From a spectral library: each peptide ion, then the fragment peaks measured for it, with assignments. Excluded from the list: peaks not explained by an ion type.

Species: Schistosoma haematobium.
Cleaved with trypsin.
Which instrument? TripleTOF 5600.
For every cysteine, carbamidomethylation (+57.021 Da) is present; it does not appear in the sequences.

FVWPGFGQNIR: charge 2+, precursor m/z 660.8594
120.081 -> I=7 <immonium F>
155.088 -> I=3 <int PG>
159.092 -> I=51 <immonium W>
175.122 -> I=5 <y1>
219.150 -> I=16 <a2>
247.147 -> I=10 <b2>
288.194 -> I=3 <y2>
302.161 -> I=5 <int PGF>
341.166 -> I=3 <int WPG>
385.219 -> I=3 <y3-NH3>
433.233 -> I=5 <b3>
444.743 -> I=13 <y8²⁺>
512.256 -> I=3 <b4-H2O>
530.294 -> I=4 <b4>
537.807 -> I=4 <y9²⁺>
587.338 -> I=12 <y5>
601.290 -> I=3 <int PGFGQN>
734.416 -> I=17 <y6>
791.435 -> I=27 <y7>
871.477 -> I=6 <y8-NH3>
888.489 -> I=100 <y8>
1074.556 -> I=5 <y9>
Est. probability: 0.99

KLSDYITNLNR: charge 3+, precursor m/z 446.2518
86.094 -> I=57 <immonium L/I>
136.073 -> I=25 <immonium Y>
158.094 -> I=6 <y1-NH3>
175.120 -> I=10 <y1>
200.145 -> I=6 <int NL-CO>
203.066 -> I=5 <int SD>
214.196 -> I=4 <a2>
216.097 -> I=16 <int TN>
228.139 -> I=4 <int NL>
242.189 -> I=9 <b2>
272.135 -> I=14 <y2-NH3>
289.162 -> I=23 <y2>
311.211 -> I=5 <b3-H2O>
329.224 -> I=9 <b3>
366.136 -> I=14 <int SDY>
385.224 -> I=7 <y3-NH3>
402.251 -> I=41 <y3>
426.251 -> I=4 <b4-H2O>
440.249 -> I=9 <precursor-H2O³⁺>
444.255 -> I=25 <b4>
479.217 -> I=4 <int LSDY>
499.271 -> I=31 <y4-NH3>
516.296 -> I=79 <y4>
573.319 -> I=13 <b10-NH3²⁺>
579.322 -> I=10 <a5>
589.316 -> I=12 <b5-H2O>
590.302 -> I=13 <b5-NH3>
600.321 -> I=17 <y5-NH3>
607.320 -> I=100 <b5>
617.337 -> I=13 <y5>
702.400 -> I=8 <b6-H2O>
720.406 -> I=41 <b6>
730.444 -> I=6 <y6>
821.449 -> I=8 <b7>
935.509 -> I=8 <b8>
Est. probability: 0.99

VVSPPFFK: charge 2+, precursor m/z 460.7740
120.079 -> I=30 <immonium F>
129.101 -> I=13 <y1-H2O>
147.112 -> I=9 <y1>
171.148 -> I=100 <a2>
199.144 -> I=77 <b2>
264.138 -> I=19 <int SPP-H2O>
276.175 -> I=10 <y2-H2O>
282.142 -> I=11 <int SPP>
286.175 -> I=7 <b3>
294.184 -> I=29 <y2>
342.186 -> I=8 <int PPF>
392.199 -> I=9 <int PFF>
429.219 -> I=11 <int SPPF>
441.255 -> I=9 <y3>
489.252 -> I=11 <int PPFF>
538.309 -> I=46 <y4>
635.363 -> I=12 <y5>
704.394 -> I=15 <y6-H2O>
722.391 -> I=10 <y6>
803.463 -> I=8 <y7-H2O>
821.478 -> I=21 <y7>
Est. probability: 0.99